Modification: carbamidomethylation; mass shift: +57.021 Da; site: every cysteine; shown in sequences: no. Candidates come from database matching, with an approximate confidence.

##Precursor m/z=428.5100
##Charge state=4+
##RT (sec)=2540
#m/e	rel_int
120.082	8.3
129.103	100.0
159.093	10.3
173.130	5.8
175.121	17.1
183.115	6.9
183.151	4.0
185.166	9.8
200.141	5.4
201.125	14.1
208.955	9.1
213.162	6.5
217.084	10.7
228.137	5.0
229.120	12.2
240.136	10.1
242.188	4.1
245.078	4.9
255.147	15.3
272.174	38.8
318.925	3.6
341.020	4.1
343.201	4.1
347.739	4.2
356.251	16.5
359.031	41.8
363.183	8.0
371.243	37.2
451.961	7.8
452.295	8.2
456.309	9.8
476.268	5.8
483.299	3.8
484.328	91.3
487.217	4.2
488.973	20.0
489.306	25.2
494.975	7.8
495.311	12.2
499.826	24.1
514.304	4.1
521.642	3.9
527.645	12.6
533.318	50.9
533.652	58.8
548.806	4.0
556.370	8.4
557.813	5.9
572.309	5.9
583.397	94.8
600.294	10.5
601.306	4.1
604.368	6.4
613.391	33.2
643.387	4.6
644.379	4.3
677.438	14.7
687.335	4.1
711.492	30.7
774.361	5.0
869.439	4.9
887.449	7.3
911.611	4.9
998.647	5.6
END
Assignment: IDEKNLSSIKVIVPR (firm)
Mods: none; Elemental formula: C76H135N21O23; Mass error: +4.0 ppm; Source protein: Purine nucleoside phosphorylase LACC1 (LACC1, Q8IV20); Organism: Homo sapiens; Precursor neutral mass: 1710.011 Da
Assigned peaks:
175.121  y1
272.174  y2
371.243  y3
484.328  y4
583.397  y5
711.492  y6
356.251  y6^2
911.611  y8
456.309  y8^2
998.647  y9
499.826  y9^2
556.370  y10^2
613.391  y11^2
677.438  y12^2
451.961  y12^3
494.975  y13^3
533.318  y14^3
229.120  b2
887.449  b8
255.147  y2-NH3
347.739  y6-NH3^2
869.439  b8-H2O
201.125  a2
185.166  int(VI-CO)
200.141  int(NL-CO)
213.162  int(VI)
217.084  int(DE-CO)
228.137  int(NL)
242.188  int(IK)
245.078  int(DE)
487.217  int(DEKN)
452.295  y12^3 M+1
495.311  y13^3 M+1
533.652  y14^3 M+1

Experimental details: The origin of the sample is Homo sapiens. Enzymatic digestion was performed using trypsin. Precursors were fragmented using HCD.